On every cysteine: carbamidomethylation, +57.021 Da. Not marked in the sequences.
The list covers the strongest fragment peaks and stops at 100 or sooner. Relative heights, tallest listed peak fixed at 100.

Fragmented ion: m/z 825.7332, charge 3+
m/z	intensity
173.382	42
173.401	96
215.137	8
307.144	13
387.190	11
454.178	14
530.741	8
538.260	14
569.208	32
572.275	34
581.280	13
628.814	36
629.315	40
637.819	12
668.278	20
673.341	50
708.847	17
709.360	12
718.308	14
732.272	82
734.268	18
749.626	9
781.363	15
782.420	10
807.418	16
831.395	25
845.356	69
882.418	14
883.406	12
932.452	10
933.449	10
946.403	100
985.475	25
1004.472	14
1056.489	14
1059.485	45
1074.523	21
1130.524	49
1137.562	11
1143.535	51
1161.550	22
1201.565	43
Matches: {"TGVEMEALTAASIAALTIYDM[Oxidation]CK": 0.99}
Elemental formula: C105H175N25O37S3
Calculated mass: 2474.1743 Da
Cleavages seen: 15 of 22
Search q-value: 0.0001
Source protein: Cyclic pyranopterin monophosphate synthase (moaC, A0A0D8FXC7)
Residues: 109-131
Species: Ferrimicrobium acidiphilum
Interpreted peaks: 307.144 y2; 454.178 y3; 569.208 y4; 732.272 y5; 845.356 y6; 946.403 y7; 1059.485 y8; 1130.524 y9; 1201.565 y10; 387.190 b4; 718.308 b7; 831.395 b8; 932.452 b9; 1074.523 b11; 1161.550 b12; 668.278 y5-CH4SO; 1137.562 y10-CH4SO; 985.475 b10-H2O; 1143.535 b12-H2O; 933.449 b9 M+1

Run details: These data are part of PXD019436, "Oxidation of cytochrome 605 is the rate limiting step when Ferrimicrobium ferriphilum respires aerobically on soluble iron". Organism: Ferrimicrobium acidiphilum DSM 19497. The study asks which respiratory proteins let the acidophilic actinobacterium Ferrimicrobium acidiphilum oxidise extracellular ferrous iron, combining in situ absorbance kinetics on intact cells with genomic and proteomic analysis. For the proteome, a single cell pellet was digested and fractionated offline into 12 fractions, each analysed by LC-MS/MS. Protease for the digest: trypsin. MS instrument: Orbitrap Fusion | fragmentation: HCD.